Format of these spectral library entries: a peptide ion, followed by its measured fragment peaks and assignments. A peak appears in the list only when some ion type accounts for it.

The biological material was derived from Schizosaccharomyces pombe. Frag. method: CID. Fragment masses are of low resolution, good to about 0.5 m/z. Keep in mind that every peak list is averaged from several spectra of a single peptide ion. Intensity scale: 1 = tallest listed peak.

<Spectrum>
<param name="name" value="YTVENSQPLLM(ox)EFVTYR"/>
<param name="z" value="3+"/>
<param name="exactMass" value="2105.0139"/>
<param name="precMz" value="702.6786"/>
<ions>
<peak mz="338.30" intensity="0.128" annotation="y2"/>
<peak mz="439.30" intensity="0.345" annotation="y3"/>
<peak mz="481.40" intensity="0.084" annotation="y7++"/>
<peak mz="538.20" intensity="0.356" annotation="y4 or y8++"/>
<peak mz="573.30" intensity="0.077" annotation="b10++"/>
<peak mz="634.00" intensity="0.079" annotation="y10-H2O++"/>
<peak mz="643.00" intensity="1.000" annotation="y10++"/>
<peak mz="647.00" intensity="0.081" annotation="b11++"/>
<peak mz="685.40" intensity="0.252" annotation="y5"/>
<peak mz="686.40" intensity="0.071" annotation="y5 M+1"/>
<peak mz="785.00" intensity="0.216" annotation="b13++"/>
<peak mz="804.30" intensity="0.158" annotation="b7-H2O"/>
<peak mz="805.30" intensity="0.164" annotation="b7-NH3"/>
<peak mz="814.40" intensity="0.235" annotation="y6"/>
<peak mz="822.40" intensity="0.328" annotation="b7"/>
<peak mz="823.40" intensity="0.087" annotation="b7 M+1"/>
<peak mz="825.50" intensity="0.089" annotation="b14-H2O++"/>
<peak mz="834.60" intensity="0.319" annotation="b14++"/>
<peak mz="885.10" intensity="0.201" annotation="b15++"/>
<peak mz="957.60" intensity="0.124" annotation="b16-H2O++"/>
<peak mz="961.40" intensity="0.217" annotation="y7"/>
<peak mz="1032.40" intensity="0.072" annotation="b9"/>
<peak mz="1074.50" intensity="0.085" annotation="y8"/>
</ions>
</Spectrum>
Estimated confidence: near certain

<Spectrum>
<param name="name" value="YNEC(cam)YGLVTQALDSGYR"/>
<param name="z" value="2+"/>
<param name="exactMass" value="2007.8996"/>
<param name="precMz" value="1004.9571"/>
<ions>
<peak mz="482.20" intensity="0.553" annotation="y4"/>
<peak mz="597.30" intensity="0.367" annotation="y5"/>
<peak mz="710.40" intensity="0.329" annotation="y6"/>
<peak mz="781.40" intensity="0.607" annotation="y7"/>
<peak mz="782.40" intensity="0.149" annotation="y7 M+1"/>
<peak mz="882.20" intensity="0.119" annotation="b7-H2O"/>
<peak mz="883.20" intensity="0.312" annotation="b7-NH3"/>
<peak mz="891.40" intensity="0.116" annotation="y8-H2O"/>
<peak mz="892.50" intensity="0.166" annotation="y8-NH3"/>
<peak mz="900.20" intensity="0.109" annotation="b7"/>
<peak mz="909.30" intensity="0.207" annotation="y8"/>
<peak mz="982.30" intensity="0.805" annotation="b8-NH3"/>
<peak mz="983.20" intensity="0.304" annotation="b8-NH3 M+1"/>
<peak mz="1082.40" intensity="0.145" annotation="b9-H2O"/>
<peak mz="1109.50" intensity="1.000" annotation="y10"/>
<peak mz="1110.60" intensity="0.338" annotation="y10 M+1"/>
<peak mz="1222.50" intensity="0.129" annotation="y11"/>
<peak mz="1228.70" intensity="0.181" annotation="b10"/>
<peak mz="1279.40" intensity="0.659" annotation="y12"/>
<peak mz="1282.60" intensity="0.118" annotation="b11-NH3"/>
<peak mz="1299.30" intensity="0.130" annotation="b11"/>
<peak mz="1395.70" intensity="0.145" annotation="b12-NH3"/>
<peak mz="1412.40" intensity="0.182" annotation="b12"/>
<peak mz="1442.60" intensity="0.315" annotation="y13"/>
<peak mz="1443.70" intensity="0.175" annotation="y13 M+1"/>
<peak mz="1527.40" intensity="0.199" annotation="b13"/>
<peak mz="1602.80" intensity="0.132" annotation="y14"/>
<peak mz="1834.60" intensity="0.121" annotation="b16"/>
<peak mz="1835.60" intensity="0.110" annotation="b16 M+1"/>
</ions>
</Spectrum>
Estimated confidence: near certain

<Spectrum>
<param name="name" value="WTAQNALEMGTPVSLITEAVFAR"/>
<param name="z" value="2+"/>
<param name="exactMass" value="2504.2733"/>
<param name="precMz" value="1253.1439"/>
<ions>
<peak mz="563.30" intensity="0.084" annotation="y5"/>
<peak mz="768.10" intensity="0.077" annotation="b7-NH3"/>
<peak mz="793.50" intensity="0.145" annotation="y7"/>
<peak mz="897.20" intensity="0.065" annotation="b8-NH3"/>
<peak mz="906.60" intensity="0.104" annotation="y8"/>
<peak mz="914.30" intensity="0.086" annotation="b8"/>
<peak mz="1027.30" intensity="0.070" annotation="b9-H2O"/>
<peak mz="1028.20" intensity="0.130" annotation="b9-NH3"/>
<peak mz="1045.20" intensity="0.166" annotation="b9"/>
<peak mz="1102.20" intensity="0.094" annotation="b10"/>
<peak mz="1106.50" intensity="0.156" annotation="y10"/>
<peak mz="1185.40" intensity="0.326" annotation="b11-H2O"/>
<peak mz="1186.30" intensity="0.181" annotation="b11-H2O M+1"/>
<peak mz="1203.20" intensity="0.309" annotation="b11"/>
<peak mz="1302.60" intensity="1.000" annotation="y12"/>
<peak mz="1303.60" intensity="0.409" annotation="y12 M+1"/>
<peak mz="1403.70" intensity="0.196" annotation="y13"/>
<peak mz="1404.80" intensity="0.096" annotation="y13 M+1"/>
<peak mz="1442.70" intensity="0.065" annotation="y14-H2O"/>
<peak mz="1460.60" intensity="0.532" annotation="y14"/>
<peak mz="1461.70" intensity="0.274" annotation="y14 M+1"/>
<peak mz="1591.70" intensity="0.452" annotation="y15"/>
<peak mz="1592.80" intensity="0.232" annotation="y15 M+1"/>
<peak mz="1712.50" intensity="0.083" annotation="b16"/>
<peak mz="1720.70" intensity="0.289" annotation="y16"/>
<peak mz="1721.80" intensity="0.150" annotation="y16 M+1"/>
<peak mz="1833.80" intensity="0.094" annotation="y17"/>
<peak mz="1834.70" intensity="0.085" annotation="y17 M+1"/>
</ions>
</Spectrum>
Estimated confidence: near certain

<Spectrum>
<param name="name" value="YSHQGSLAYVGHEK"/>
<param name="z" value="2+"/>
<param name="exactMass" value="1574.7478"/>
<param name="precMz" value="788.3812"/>
<ions>
<peak mz="388.20" intensity="0.063" annotation="b3"/>
<peak mz="470.30" intensity="0.153" annotation="y4"/>
<peak mz="516.30" intensity="0.077" annotation="b4"/>
<peak mz="569.30" intensity="0.117" annotation="y5"/>
<peak mz="642.30" intensity="0.064" annotation="b6-H2O"/>
<peak mz="654.40" intensity="0.133" annotation="y12-H2O++"/>
<peak mz="663.60" intensity="1.000" annotation="y12++"/>
<peak mz="707.00" intensity="0.091" annotation="y13++"/>
<peak mz="715.40" intensity="0.141" annotation="y6-NH3 or b13++"/>
<peak mz="732.40" intensity="0.178" annotation="y6"/>
<peak mz="733.50" intensity="0.067" annotation="y6 M+1"/>
<peak mz="755.30" intensity="0.113" annotation="b7-H2O"/>
<peak mz="773.30" intensity="0.069" annotation="b7"/>
<peak mz="803.50" intensity="0.166" annotation="y7"/>
<peak mz="804.40" intensity="0.067" annotation="y7 M+1"/>
<peak mz="844.50" intensity="0.093" annotation="b8"/>
<peak mz="916.50" intensity="0.112" annotation="y8"/>
<peak mz="917.60" intensity="0.060" annotation="y8 M+1"/>
<peak mz="1003.60" intensity="0.103" annotation="y9"/>
<peak mz="1007.50" intensity="0.110" annotation="b9"/>
<peak mz="1042.50" intensity="0.070" annotation="y10-H2O"/>
<peak mz="1060.60" intensity="0.639" annotation="y10"/>
<peak mz="1061.60" intensity="0.249" annotation="y10 M+1"/>
<peak mz="1106.50" intensity="0.145" annotation="b10"/>
<peak mz="1107.40" intensity="0.074" annotation="b10 M+1"/>
<peak mz="1170.60" intensity="0.060" annotation="y11-H2O"/>
<peak mz="1171.60" intensity="0.175" annotation="y11-NH3"/>
<peak mz="1172.60" intensity="0.091" annotation="y11-NH3 M+1"/>
<peak mz="1188.60" intensity="0.185" annotation="y11"/>
<peak mz="1189.70" intensity="0.082" annotation="y11 M+1"/>
</ions>
</Spectrum>
Estimated confidence: near certain

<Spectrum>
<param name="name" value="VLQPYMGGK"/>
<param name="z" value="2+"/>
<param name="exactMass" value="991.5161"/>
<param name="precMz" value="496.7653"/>
<ions>
<peak mz="185.10" intensity="0.082" annotation="a2"/>
<peak mz="213.20" intensity="0.115" annotation="b2"/>
<peak mz="261.30" intensity="0.055" annotation="y3"/>
<peak mz="341.30" intensity="0.151" annotation="b3"/>
<peak mz="390.90" intensity="0.135" annotation="y7++"/>
<peak mz="392.30" intensity="0.025" annotation="y4"/>
<peak mz="447.40" intensity="0.051" annotation="y8++"/>
<peak mz="652.40" intensity="1.000" annotation="y6"/>
<peak mz="653.30" intensity="0.254" annotation="y6 M+1"/>
<peak mz="763.40" intensity="0.089" annotation="y7-NH3"/>
<peak mz="764.40" intensity="0.037" annotation="y7-NH3 M+1"/>
<peak mz="780.40" intensity="0.439" annotation="y7"/>
<peak mz="781.40" intensity="0.122" annotation="y7 M+1"/>
</ions>
</Spectrum>
Estimated confidence: near certain

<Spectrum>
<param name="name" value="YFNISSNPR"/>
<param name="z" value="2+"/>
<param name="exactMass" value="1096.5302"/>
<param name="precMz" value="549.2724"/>
<ions>
<peak mz="272.20" intensity="0.224" annotation="y2"/>
<peak mz="283.20" intensity="0.343" annotation="a2"/>
<peak mz="311.20" intensity="0.209" annotation="b2"/>
<peak mz="386.30" intensity="0.137" annotation="y3"/>
<peak mz="425.20" intensity="0.227" annotation="b3"/>
<peak mz="473.30" intensity="0.337" annotation="y4"/>
<peak mz="538.20" intensity="0.474" annotation="b4"/>
<peak mz="560.30" intensity="1.000" annotation="y5"/>
<peak mz="561.40" intensity="0.096" annotation="y5 M+1"/>
<peak mz="608.20" intensity="0.058" annotation="b5-NH3"/>
<peak mz="625.30" intensity="0.114" annotation="b5"/>
<peak mz="673.40" intensity="0.295" annotation="y6"/>
<peak mz="674.40" intensity="0.051" annotation="y6 M+1"/>
<peak mz="712.30" intensity="0.051" annotation="b6"/>
<peak mz="770.40" intensity="0.042" annotation="y7-NH3"/>
<peak mz="787.40" intensity="0.974" annotation="y7"/>
<peak mz="788.50" intensity="0.129" annotation="y7 M+1"/>
<peak mz="808.40" intensity="0.046" annotation="b7-H2O"/>
<peak mz="809.40" intensity="0.066" annotation="b7-NH3"/>
<peak mz="826.30" intensity="0.112" annotation="b7"/>
</ions>
</Spectrum>
Estimated confidence: near certain